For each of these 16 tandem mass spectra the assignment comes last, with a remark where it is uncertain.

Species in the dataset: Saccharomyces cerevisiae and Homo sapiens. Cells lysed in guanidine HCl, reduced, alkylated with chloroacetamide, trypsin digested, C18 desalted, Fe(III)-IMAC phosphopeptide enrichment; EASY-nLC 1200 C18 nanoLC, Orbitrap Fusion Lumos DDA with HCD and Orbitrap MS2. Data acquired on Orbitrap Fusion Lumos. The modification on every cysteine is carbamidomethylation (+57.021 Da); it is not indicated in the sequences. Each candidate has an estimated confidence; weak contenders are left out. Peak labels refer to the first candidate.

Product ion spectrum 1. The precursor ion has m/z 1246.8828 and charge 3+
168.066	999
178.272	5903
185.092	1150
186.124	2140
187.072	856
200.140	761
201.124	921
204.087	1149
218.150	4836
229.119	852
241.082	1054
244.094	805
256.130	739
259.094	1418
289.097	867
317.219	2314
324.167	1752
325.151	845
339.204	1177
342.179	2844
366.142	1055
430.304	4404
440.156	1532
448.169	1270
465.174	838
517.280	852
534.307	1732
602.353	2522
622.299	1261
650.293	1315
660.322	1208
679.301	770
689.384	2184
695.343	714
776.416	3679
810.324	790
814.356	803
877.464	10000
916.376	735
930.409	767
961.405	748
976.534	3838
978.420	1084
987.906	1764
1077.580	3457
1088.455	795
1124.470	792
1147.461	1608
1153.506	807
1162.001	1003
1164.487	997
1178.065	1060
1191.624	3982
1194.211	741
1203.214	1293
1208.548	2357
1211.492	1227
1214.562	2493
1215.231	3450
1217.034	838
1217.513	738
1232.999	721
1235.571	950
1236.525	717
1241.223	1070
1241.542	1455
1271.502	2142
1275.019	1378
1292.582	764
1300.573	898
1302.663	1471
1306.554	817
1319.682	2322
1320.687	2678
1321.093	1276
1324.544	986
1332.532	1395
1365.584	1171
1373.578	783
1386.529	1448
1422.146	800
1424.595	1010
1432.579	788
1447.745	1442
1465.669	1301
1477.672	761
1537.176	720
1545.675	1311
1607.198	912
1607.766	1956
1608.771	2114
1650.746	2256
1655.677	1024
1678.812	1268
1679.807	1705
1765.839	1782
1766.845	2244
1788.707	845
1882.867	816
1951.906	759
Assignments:
218.150: y2
317.219: y3
430.304: y4
602.353: y6
689.384: y7
776.416: y8
877.464: y9
976.534: y10
1077.580: y11
1191.624: y12
1319.682: y13
1447.745: y14
1607.766: y15
1678.812: y16
1765.839: y17
1951.906: y19
186.124: b2
440.156: b4
650.293: b6
810.324: b7
1271.502: b12
1386.529: b13
814.356: b15++
200.140: y2-H2O
201.124: y2-NH3
1302.663: y13-NH3
256.130: b3-NH3
342.179: b4-H3PO4
622.299: a6
187.072: internal AD
229.119: internal DL
289.097: internal CQ
465.174: internal SS[Phospho]PI
1320.687: y13 isotope
1608.771: y15 isotope
1679.807: y16 isotope
1766.845: y17 isotope
Peptide call: GKSS[Phospho]PICSTTGDDKLCADSACQQNTVTSSGDLVAK
Confidence: probable, 85%
Other contenders: GKS[Phospho]SPICSTTGDDKLCADSACQQNTVTSSGDLVAK [outside chance, 10%]
Modifications: phosphorylation on S4; Matched intensity: 52%; Cleavages seen: 23 of 34

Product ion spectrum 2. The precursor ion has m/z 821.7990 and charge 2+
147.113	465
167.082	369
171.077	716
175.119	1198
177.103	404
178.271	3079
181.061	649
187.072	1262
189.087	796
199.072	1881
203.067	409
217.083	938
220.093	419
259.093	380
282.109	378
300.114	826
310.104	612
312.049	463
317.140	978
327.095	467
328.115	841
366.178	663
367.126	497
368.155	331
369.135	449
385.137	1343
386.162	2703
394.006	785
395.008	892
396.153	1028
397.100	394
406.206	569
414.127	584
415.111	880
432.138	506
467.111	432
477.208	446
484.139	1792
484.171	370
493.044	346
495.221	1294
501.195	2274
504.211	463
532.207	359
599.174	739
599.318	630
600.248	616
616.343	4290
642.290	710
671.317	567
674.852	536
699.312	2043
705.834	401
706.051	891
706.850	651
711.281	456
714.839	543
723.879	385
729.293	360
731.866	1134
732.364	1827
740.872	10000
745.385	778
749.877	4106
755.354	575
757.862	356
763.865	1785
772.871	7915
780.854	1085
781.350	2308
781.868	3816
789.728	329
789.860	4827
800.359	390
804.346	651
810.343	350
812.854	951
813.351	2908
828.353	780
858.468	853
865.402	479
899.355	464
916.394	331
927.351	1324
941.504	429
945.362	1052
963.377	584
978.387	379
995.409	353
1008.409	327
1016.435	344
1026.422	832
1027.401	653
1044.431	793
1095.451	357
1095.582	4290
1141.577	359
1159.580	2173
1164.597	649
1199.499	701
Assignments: nothing assigned
Peptide call: unidentified

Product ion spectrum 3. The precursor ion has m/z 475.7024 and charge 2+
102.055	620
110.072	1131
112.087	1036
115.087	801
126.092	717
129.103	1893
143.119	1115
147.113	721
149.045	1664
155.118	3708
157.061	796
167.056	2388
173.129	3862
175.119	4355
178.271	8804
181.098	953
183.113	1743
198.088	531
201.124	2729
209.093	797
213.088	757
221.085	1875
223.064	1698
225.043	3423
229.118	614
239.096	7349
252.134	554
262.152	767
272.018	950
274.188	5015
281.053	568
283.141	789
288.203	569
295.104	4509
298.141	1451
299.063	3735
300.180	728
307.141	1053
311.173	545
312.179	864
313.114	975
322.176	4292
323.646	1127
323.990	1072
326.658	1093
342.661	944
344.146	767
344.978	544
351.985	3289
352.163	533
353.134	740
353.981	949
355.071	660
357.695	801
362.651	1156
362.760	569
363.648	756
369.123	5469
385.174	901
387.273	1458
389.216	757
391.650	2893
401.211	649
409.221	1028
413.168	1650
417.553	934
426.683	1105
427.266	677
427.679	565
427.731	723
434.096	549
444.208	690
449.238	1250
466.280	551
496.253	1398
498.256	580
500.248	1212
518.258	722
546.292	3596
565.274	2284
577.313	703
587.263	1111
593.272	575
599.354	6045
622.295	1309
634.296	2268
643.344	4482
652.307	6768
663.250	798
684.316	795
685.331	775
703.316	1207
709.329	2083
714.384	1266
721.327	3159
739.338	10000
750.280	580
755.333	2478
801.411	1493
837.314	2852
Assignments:
175.119: y1
262.152: y2
496.253: y4
663.250: y5
750.280: y6
837.314: y7
201.124: b2
565.274: y5-H3PO4
283.141: y5-H3PO4++
652.307: y6-H3PO4
326.658: y6-H3PO4++
739.338: y7-H3PO4
183.113: b2-H2O
173.129: a2
112.087: imm(R-NH3)
Peptide call: LSSS[Phospho]FSSR
Confidence: secure, 98%
Other contenders: none
Modifications: phosphorylation on S4; Matched intensity: 23%; Cleavages seen: 6 of 7

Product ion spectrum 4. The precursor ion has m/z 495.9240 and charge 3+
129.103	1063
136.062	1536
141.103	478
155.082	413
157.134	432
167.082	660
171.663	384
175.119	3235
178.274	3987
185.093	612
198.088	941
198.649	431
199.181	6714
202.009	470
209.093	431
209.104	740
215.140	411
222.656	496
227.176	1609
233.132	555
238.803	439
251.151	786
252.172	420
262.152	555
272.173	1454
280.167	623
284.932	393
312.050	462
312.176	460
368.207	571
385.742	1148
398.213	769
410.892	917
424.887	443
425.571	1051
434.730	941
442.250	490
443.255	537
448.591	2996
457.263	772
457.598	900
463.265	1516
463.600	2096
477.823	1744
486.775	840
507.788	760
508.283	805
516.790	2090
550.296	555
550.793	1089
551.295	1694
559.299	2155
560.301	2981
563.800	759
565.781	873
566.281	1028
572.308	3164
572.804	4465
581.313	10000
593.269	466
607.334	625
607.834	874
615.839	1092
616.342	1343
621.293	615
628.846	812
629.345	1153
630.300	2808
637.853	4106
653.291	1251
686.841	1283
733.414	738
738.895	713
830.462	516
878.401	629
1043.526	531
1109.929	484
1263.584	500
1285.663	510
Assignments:
175.119: y1
222.656: y3++
434.730: y6++
565.781: y8++
630.300: y9++
686.841: y10++
227.176: b2
385.742: y6-H3PO4++
443.255: y7-H3PO4++
516.790: y8-H3PO4++
581.313: y9-H3PO4++
621.293: y9-H2O++
637.853: y10-H3PO4++
607.334: b10-H3PO4++
199.181: a2
463.265: p-H3PO4+++
463.600: p-H3PO4+++ isotope
566.281: y8++ isotope
607.834: b10-H3PO4++ isotope
Peptide call: LLEFDRTS[Phospho]IRR
Confidence: favoured, 75%
Other contenders: LLEFDRT[Phospho]SIRR [outside chance, 25%]

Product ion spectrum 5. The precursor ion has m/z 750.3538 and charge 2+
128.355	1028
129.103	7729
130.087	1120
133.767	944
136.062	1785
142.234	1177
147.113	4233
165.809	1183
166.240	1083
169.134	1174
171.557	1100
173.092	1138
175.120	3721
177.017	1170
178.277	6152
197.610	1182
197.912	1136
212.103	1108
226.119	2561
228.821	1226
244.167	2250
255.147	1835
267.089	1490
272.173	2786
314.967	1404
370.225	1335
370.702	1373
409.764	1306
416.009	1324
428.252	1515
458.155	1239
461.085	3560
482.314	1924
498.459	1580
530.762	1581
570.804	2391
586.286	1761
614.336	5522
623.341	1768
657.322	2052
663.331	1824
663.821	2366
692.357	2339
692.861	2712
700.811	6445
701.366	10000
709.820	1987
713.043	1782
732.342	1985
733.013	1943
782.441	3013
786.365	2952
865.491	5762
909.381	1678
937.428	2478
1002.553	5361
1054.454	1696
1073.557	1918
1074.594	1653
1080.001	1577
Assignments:
175.120: y1
272.173: y2
482.314: y4
663.331: y11++
255.147: y2-NH3
865.491: y8-H3PO4
1002.553: y9-H3PO4
614.336: y11-H3PO4++
701.366: p-H3PO4++
Peptide call: SSPQHS[Phospho]LSNPLPR
Confidence: probable, 85%
Other contenders: SSPQHSLS[Phospho]NPLPR [outside chance, 15%]
Modifications: phosphorylation on S6; Matched intensity: 27%; Cleavages seen: 4 of 12

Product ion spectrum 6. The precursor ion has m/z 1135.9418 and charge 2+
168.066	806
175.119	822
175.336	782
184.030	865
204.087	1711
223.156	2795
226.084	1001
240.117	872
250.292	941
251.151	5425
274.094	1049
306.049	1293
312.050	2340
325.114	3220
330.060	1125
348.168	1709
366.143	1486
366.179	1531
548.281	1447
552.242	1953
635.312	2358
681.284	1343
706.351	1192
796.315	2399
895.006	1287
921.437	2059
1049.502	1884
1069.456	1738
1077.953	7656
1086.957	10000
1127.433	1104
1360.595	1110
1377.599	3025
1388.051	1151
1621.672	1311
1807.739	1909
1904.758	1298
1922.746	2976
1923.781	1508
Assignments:
175.119: y1
548.281: y6
635.312: y7
706.351: y8
921.437: y10
1049.502: y11
251.151: b2
366.179: b3
552.242: b5
681.284: b6
796.315: b7
1377.599: y15-H3PO4
1621.672: y17-H3PO4
1807.739: y19-H3PO4
348.168: b3-H2O
223.156: a2
1086.957: p-H3PO4++
1127.433: p-NH3++
Peptide call: HLDGEEDGSS[Phospho]DQSQASGTTGGR
Confidence: uncertain, 50%
Other contenders: HLDGEEDGS[Phospho]SDQSQASGTTGGR [uncertain, 45%]

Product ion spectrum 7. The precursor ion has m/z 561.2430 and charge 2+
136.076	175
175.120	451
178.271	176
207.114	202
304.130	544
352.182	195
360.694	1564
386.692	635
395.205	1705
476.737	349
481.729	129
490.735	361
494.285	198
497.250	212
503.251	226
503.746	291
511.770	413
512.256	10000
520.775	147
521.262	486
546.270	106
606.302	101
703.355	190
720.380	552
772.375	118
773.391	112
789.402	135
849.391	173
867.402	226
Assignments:
175.120: y1
494.285: y3
720.380: y5
360.694: y5++
606.302: y4-NH3
703.355: y5-NH3
352.182: y5-NH3++
789.402: y6-H3PO4
395.205: y6-H3PO4++
476.737: y7-H3PO4++
304.130: b3-H3PO4
849.391: b7-H3PO4
207.114: a2
512.256: p-H3PO4++
546.270: internal PEYR
136.076: imm(Y)
Peptide call: AYS[Phospho]PEYRR
Confidence: secure, 99%
Other contenders: none
Modifications: phosphorylation on S3; Matched intensity: 82%; Cleavages seen: 3 of 7

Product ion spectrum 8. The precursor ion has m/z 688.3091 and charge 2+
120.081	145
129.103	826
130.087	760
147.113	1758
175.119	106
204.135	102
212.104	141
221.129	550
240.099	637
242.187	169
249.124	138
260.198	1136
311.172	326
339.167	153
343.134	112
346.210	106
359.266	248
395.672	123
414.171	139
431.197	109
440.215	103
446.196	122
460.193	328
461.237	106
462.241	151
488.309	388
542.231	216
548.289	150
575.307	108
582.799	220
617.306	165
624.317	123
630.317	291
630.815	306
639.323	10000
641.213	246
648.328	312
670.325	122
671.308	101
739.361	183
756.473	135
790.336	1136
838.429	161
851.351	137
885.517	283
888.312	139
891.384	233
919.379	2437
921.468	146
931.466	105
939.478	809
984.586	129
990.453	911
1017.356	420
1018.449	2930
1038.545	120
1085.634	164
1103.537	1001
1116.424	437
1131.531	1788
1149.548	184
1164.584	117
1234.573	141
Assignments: nothing assigned
Peptide call: no reliable match

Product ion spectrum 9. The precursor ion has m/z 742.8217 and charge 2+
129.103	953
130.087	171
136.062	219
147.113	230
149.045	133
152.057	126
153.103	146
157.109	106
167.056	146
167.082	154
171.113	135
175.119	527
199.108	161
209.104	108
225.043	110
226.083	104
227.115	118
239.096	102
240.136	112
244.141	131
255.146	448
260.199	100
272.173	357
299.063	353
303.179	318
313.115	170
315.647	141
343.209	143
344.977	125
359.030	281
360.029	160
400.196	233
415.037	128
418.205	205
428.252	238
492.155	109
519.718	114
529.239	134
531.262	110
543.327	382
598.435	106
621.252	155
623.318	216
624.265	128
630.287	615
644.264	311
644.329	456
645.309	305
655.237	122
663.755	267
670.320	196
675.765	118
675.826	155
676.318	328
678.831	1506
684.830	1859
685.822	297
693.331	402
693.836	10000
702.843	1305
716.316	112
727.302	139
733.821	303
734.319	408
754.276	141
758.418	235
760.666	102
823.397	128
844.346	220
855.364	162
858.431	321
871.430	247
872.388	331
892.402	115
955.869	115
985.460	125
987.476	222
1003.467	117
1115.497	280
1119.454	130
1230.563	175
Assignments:
175.119: y1
272.173: y2
343.209: y3
543.327: y5
858.431: y8
987.476: y9
621.252: y11++
244.141: b2
157.109: y1-H2O
255.146: y2-NH3
1230.563: y12-H3PO4
227.115: b2-NH3
400.196: b4-H3PO4
529.239: b5-H3PO4
644.264: b6-H3PO4
844.346: b8-H3PO4
1115.497: b11-H3PO4
303.179: a3
693.836: p-H3PO4++
733.821: p-H2O++
734.319: p-H2O++ isotope
Peptide call: RSSS[Phospho]EDAESLAPR
Confidence: uncertain, 60%
Other contenders: RSS[Phospho]SEDAESLAPR [outside chance, 35%]

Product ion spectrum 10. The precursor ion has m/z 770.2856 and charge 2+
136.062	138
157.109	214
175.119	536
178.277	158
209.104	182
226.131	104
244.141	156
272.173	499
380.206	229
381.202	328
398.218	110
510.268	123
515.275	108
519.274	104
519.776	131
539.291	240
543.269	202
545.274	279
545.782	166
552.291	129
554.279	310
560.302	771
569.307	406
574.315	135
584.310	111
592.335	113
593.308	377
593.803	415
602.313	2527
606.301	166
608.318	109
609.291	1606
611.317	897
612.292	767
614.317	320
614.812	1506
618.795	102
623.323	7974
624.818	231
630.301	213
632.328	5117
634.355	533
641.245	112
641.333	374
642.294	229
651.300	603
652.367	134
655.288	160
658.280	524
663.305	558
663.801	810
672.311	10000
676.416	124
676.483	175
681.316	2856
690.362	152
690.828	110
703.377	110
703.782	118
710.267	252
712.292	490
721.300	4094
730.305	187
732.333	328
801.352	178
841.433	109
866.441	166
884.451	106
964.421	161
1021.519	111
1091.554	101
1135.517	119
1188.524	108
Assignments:
175.119: y1
732.333: y5
658.280: y9++
641.245: b5
157.109: y1-H2O
244.141: y2-H3PO4
381.202: y3-H3PO4
634.355: y5-H3PO4
801.352: y6-H3PO4
964.421: y7-H3PO4
609.291: y9-H3PO4++
380.206: b4-H3PO4
543.269: b5-H3PO4
710.267: b6-H3PO4
721.300: p-H3PO4++
Peptide call: GS[Phospho]PRYS[Phospho]PRHS[Phospho]R
Confidence: secure, 99%
Other contenders: none
Modifications: phosphorylation on S2, phosphorylation on S6 and phosphorylation on S10; Matched intensity: 18%; Cleavages seen: 4 of 10

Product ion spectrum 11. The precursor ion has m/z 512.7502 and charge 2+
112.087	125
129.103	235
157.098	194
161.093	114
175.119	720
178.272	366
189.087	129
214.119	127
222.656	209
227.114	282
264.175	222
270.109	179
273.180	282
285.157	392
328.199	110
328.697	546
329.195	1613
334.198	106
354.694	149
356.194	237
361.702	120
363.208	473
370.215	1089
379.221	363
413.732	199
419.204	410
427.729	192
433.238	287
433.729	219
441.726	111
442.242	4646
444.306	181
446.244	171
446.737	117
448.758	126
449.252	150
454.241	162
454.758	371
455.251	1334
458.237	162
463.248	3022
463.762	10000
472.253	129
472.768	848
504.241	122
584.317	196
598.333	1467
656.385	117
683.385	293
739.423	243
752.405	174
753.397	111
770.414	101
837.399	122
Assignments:
175.119: y1
329.195: y3
584.317: y6-H3PO4
683.385: y7-H3PO4
227.114: b2-NH3
598.333: b6-H3PO4
752.405: b8-H3PO4
463.762: p-H3PO4++
504.241: p-NH3++
112.087: imm(R-NH3)
753.397: b8-H3PO4 isotope
Peptide call: SRVSVS[Phospho]PGR
Confidence: probable, 90%
Other contenders: SRVS[Phospho]VSPGR [outside chance, 5%]
Modifications: phosphorylation on S6; Matched intensity: 44%; Cleavages seen: 2 of 8

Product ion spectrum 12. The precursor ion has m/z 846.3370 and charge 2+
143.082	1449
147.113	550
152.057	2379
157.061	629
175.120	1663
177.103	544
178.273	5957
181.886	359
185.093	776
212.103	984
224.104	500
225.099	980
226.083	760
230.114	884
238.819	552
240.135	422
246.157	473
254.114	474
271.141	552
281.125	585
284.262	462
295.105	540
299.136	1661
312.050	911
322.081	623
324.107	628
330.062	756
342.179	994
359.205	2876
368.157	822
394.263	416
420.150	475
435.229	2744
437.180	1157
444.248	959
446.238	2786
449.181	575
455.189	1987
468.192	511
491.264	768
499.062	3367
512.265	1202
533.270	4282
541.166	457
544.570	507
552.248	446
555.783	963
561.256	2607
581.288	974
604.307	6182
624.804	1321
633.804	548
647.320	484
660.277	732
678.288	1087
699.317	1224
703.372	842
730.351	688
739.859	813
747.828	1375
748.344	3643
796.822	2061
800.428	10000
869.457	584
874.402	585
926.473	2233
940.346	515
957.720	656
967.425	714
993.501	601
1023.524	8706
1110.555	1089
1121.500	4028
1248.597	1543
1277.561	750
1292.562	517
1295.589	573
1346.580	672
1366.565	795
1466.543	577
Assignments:
175.120: y1
359.205: y3
446.238: y4
533.270: y5
604.307: y6
703.372: y7
800.428: y8
967.425: y9
1121.500: y11
561.256: y11++
143.082: b2
230.114: b3
342.179: y3-NH3
869.457: y9-H3PO4
435.229: y9-H3PO4++
926.473: y10-H3PO4
1023.524: y11-H3PO4
512.265: y11-H3PO4++
552.248: y11-H2O++
1110.555: y12-H3PO4
555.783: y12-H3PO4++
1277.561: y13-H2O
212.103: b3-H2O
299.136: b4-H3PO4
185.093: internal SP
322.081: internal PGS[Phospho]
Peptide call: AASS[Phospho]SSPGS[Phospho]PVASSPSR
Confidence: uncertain, 50%
Other contenders: AASSS[Phospho]SPGS[Phospho]PVASSPSR [outside chance, 20%]; AAS[Phospho]SSSPGS[Phospho]PVASSPSR [outside chance, 20%]; AASSSS[Phospho]PGS[Phospho]PVASSPSR [outside chance, 5%]

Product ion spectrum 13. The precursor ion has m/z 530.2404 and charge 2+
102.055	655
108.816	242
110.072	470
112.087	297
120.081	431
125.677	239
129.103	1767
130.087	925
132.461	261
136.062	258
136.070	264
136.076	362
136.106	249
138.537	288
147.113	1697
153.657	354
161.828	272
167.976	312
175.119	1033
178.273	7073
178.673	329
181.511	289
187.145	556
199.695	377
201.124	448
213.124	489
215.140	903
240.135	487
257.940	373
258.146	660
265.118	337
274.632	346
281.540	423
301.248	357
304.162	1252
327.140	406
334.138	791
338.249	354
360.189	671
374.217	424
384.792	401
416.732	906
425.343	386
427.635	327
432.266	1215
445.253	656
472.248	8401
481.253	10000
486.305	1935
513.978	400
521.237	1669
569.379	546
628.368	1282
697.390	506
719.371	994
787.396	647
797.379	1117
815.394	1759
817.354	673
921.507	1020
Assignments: nothing assigned
Peptide call: unassigned

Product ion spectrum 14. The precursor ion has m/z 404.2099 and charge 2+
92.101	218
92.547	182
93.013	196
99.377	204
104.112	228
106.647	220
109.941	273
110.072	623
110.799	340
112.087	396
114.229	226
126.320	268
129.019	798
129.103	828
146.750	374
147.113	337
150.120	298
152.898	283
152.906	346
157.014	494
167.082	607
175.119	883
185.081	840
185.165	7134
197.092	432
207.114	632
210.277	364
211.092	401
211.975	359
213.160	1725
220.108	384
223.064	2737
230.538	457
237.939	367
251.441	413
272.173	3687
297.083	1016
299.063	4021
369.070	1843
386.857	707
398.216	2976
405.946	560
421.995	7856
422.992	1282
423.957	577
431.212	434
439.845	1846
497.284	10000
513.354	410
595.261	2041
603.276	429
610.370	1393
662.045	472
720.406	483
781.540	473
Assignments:
175.119: y1
272.173: y2
595.261: y5
213.160: b2
398.216: y4-H3PO4
497.284: y5-H3PO4
610.370: y6-H3PO4
185.165: a2
112.087: imm(R-NH3)
Peptide call: VIVGS[Phospho]PR
Confidence: secure, 99%
Other contenders: none
Modifications: phosphorylation on S5; Matched intensity: 45%; Cleavages seen: 3 of 6

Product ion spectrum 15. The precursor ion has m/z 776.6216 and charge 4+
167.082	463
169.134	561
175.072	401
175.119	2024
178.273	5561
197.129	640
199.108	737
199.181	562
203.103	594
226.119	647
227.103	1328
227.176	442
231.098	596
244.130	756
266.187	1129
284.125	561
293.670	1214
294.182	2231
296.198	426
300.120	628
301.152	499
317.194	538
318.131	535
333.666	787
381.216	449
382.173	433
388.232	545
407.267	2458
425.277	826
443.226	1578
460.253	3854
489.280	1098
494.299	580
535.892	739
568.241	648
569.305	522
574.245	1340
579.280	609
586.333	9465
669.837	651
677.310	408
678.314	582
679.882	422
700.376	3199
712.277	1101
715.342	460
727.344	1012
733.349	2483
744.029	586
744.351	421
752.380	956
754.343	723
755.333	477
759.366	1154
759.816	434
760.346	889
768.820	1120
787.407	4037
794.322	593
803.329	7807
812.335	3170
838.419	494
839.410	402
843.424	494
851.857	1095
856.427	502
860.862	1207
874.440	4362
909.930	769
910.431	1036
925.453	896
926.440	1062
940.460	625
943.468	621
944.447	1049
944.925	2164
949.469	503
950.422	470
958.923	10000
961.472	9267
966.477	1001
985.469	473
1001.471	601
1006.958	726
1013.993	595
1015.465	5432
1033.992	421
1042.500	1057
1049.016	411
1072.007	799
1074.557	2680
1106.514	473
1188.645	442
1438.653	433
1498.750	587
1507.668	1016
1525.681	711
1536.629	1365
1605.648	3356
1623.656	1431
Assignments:
175.119: y1
317.194: y3
388.232: y4
489.280: y5
586.333: y6
293.670: y6++
700.376: y7
787.407: y8
874.440: y9
961.472: y10
1074.557: y11
175.072: b2
712.277: b12++
1536.629: b13
768.820: b13++
1623.656: b14
812.335: b14++
860.862: b15++
574.245: b15+++
958.923: b17++
1015.465: b18++
677.310: b18+++
1072.007: b19++
569.305: y6-NH3
856.427: y9-H2O
943.468: y10-H2O
944.447: y10-NH3
1438.653: b13-H3PO4
759.816: b13-H2O++
1525.681: b14-H3PO4
1605.648: b14-H2O
803.329: b14-H2O++
851.857: b15-H2O++
909.930: b17-H3PO4++
966.477: b18-H3PO4++
1006.958: b18-NH3++
1106.514: b20-H2O++
169.134: internal PV-CO
197.129: internal PV
199.108: internal PT
199.181: internal LI-CO
226.119: internal TAA-H2O
227.176: internal LI
244.130: internal TAA
294.182: internal PPV
381.216: internal SPPV
407.267: internal PPVL
910.431: b17-H3PO4++ isotope
Peptide call: SSQAS[Phospho]QNRHSMEISPPVLISSSNPTAAAR
Confidence: uncertain, 55%
Other contenders: SSQASQNRHS[Phospho]MEISPPVLISSSNPTAAAR [outside chance, 25%]; SS[Phospho]QASQNRHSMEISPPVLISSSNPTAAAR [outside chance, 15%]

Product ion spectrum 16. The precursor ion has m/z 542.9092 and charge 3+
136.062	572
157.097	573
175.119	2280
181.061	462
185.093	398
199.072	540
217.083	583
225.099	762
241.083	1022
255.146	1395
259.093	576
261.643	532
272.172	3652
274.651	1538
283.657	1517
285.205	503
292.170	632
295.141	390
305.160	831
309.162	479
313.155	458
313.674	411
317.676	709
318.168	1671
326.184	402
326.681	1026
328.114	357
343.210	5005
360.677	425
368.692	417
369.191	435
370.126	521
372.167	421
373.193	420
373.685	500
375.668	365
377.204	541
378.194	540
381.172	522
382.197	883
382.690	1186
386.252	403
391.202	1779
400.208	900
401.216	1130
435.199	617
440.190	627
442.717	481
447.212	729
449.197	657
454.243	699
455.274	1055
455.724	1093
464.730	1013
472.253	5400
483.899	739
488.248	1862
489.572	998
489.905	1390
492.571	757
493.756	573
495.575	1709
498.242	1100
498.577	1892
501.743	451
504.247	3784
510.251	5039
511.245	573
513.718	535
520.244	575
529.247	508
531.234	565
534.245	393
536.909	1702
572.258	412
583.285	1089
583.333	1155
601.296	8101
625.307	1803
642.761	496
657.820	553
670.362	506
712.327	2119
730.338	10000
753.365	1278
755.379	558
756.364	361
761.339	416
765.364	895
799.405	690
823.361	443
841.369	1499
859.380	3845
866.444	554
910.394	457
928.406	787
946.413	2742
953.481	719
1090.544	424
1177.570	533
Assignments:
175.119: y1
272.172: y2
343.210: y3
472.253: y4
601.296: y5
730.338: y6
859.380: y7
946.413: y8
285.205: b2
386.252: b3
449.197: b7++
513.718: b8++
642.761: b10++
255.146: y2-NH3
326.184: y3-NH3
454.243: y4-H2O
583.285: y5-H2O
712.327: y6-H2O
841.369: y7-H2O
928.406: y8-H2O
455.274: b4-H3PO4
583.333: b5-H3PO4
292.170: b5-H3PO4++
670.362: b6-H3PO4
375.668: b6-H2O++
799.405: b7-H3PO4
400.208: b7-H3PO4++
440.190: b7-H2O++
464.730: b8-H3PO4++
529.247: b9-H3PO4++
510.251: p-H3PO4+++
536.909: p-H2O+++
199.072: internal SE-H2O
217.083: internal SE
241.083: internal EE-H2O
259.093: internal EE
Peptide call: RKTS[Phospho]QSEEEEAPR
Confidence: probable, 90%
Other contenders: RKT[Phospho]SQSEEEEAPR [outside chance, 5%]
Modifications: phosphorylation on S4; Matched intensity: 57%; Cleavages seen: 10 of 12